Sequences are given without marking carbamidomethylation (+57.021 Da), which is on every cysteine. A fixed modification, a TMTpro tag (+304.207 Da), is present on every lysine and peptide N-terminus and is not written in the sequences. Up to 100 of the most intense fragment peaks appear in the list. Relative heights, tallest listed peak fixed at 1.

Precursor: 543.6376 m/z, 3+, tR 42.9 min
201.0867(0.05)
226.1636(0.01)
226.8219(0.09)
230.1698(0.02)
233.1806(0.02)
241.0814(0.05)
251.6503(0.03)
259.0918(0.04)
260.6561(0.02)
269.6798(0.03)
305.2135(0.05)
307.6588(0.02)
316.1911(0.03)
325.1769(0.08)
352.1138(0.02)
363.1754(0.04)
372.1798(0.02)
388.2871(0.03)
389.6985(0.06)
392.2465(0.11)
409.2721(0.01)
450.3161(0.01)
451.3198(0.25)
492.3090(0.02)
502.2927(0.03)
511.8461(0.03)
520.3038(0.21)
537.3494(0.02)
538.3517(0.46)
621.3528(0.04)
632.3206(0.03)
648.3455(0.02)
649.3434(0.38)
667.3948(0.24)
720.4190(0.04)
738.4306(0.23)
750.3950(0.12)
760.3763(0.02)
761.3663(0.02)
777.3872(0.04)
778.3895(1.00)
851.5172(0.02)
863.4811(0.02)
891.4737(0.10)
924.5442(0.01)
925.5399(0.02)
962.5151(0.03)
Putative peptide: SQEEIAESK
Probability: 99%
Not ruled out: none
Error: -0.3 ppm
Intensity explained: 85%
Bonds covered: 8 of 8
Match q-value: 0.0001
Source protein: Uncharacterized protein (Bd0161, Q6MRC7)
Protein positions: 63-71
Order taken from the database: none
Assignments: 201.09 -> internal AE, 226.16 -> y1^2+, 241.08 -> internal EE-H2O, 259.09 -> internal EE, 269.68 -> y2^2+, 305.21 -> whole tag, 392.25 -> b1, 451.32 -> y1, 492.31 -> a2, 502.29 -> b2-H2O, 520.30 -> b2, 538.35 -> y2, 621.35 -> a3, 632.32 -> b3-NH3, 649.34 -> b3, 667.39 -> y3, 720.42 -> y4-H2O, 738.43 -> y4, 750.40 -> a4, 760.38 -> b4-H2O, 761.37 -> b4-NH3, 778.39 -> b4, 851.52 -> y5, 863.48 -> a5, 891.47 -> b5, 962.52 -> b6

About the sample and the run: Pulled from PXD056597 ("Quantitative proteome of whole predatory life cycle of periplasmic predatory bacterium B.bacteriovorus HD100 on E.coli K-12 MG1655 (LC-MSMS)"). Sample organism: Bdellovibrio bacteriovorus HD100. Conditions of this sample: strain: HD100 and K-12 MG1655; material: cell pellet; genotype: wild type; medium: Ca/HEPES buffer. The peptides result from digestion with trypsin. Spectrometer: Orbitrap Fusion Lumos.